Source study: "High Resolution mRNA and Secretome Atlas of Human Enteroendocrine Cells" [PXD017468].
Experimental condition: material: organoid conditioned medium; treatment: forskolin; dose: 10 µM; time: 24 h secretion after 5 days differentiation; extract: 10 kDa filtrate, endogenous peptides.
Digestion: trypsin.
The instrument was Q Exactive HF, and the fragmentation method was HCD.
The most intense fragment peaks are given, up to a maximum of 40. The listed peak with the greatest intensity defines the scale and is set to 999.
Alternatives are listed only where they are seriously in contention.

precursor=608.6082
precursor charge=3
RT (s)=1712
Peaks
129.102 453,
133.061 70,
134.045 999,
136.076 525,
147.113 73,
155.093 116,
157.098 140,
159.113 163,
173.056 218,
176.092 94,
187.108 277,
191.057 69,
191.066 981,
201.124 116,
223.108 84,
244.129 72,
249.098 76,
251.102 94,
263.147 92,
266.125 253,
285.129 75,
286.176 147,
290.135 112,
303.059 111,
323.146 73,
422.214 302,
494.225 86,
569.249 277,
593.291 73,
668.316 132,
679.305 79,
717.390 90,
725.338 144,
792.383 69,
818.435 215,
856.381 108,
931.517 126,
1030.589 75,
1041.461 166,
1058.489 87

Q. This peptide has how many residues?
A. A total of 17 residues.

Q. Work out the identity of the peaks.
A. 134.045 y1 +D | 191.066 y2 +G | 290.135 y3 +V | 266.125 b2 +HQ | 323.146 b3 +G | 422.214 b4 +V | 569.249 b5 +M[Oxidation] | 285.129 b5^2+ | 668.316 b6 +V | 725.338 b7 +G | 856.381 b8 +M | 1041.461 b10 +GQ | 173.056 y2-H2O | 249.098 b2-NH3 | 792.383 b8-CH4SO | 129.102 internal GV-CO | 157.098 internal GV | 223.108 internal SY-CO | 244.129 internal KD | 251.102 internal SY | 494.225 internal KDSY | 136.076 imm Y

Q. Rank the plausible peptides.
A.
1) HQGVM[Oxidation]VGMGQKDSYVGD [secure, 99%]

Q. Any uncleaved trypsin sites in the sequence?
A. 1 in total, after K11.

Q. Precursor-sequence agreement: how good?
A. Expected m/z 608.6065; deviation +2.7 ppm.